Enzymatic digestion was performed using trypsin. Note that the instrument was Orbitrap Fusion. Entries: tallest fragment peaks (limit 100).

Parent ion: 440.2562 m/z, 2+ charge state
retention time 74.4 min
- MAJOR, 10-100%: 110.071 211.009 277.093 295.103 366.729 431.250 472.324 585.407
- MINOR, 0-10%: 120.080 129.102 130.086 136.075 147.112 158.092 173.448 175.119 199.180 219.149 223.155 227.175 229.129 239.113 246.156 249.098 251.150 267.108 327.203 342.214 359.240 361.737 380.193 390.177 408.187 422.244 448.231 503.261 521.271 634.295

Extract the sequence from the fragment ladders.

The precursor appears at m/z 440.2562 with charge 2+; its neutral mass is 878.498 Da.

y ladder from the C-terminus, baseline water + proton = 19.018:
y1 175.119: +156.101 = R
y2 246.156: +71.037 = A
y3 359.240: +113.084 = L/I
y4 472.324: +113.084 = L/I
y5 585.407: +113.083 = L/I
Step from the final y ion to the whole peptide (MH+): 294.10 = possibly F + M(+15.99), or M + Y

b series from the N-terminal end, starting value H+ (1.007):
b2 295.103: +294.096 = possibly F + M(+15.99), or M + Y
b3 408.187: +113.084 = L/I
b4 521.271: +113.084 = L/I
Delta mass, final b ion to full peptide (MH+ minus water): 340.22 = a stretch of undetermined residues

Result: [294.096]LLLAR, incomplete where a mass is shown. Any L could be I.

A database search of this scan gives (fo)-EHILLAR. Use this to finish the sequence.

294.096: (fo)-EH, 294.096 by calculation
Whole peptide: calculated 878.497 Da, measured 878.498.

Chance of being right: 0.85
Explained peaks:
- 175.119: y1
- 246.156: y2
- 359.240: y3
- 472.324: y4
- 585.407: y5
- 361.737: y6++
- 295.103: b2
- 408.187: b3
- 521.271: b4
- 158.092: y1-NH3
- 229.129: y2-NH3
- 342.214: y3-NH3
- 277.093: b2-H2O
- 390.177: b3-H2O
- 503.261: b4-H2O
- 267.108: a2
- 380.193: a3
- 431.250: parent-H2O++
- 199.180: int(IL-CO)
- 223.155: int(HI-CO)
- 227.175: int(IL)
- 251.150: int(HI)
- 110.071: immonium H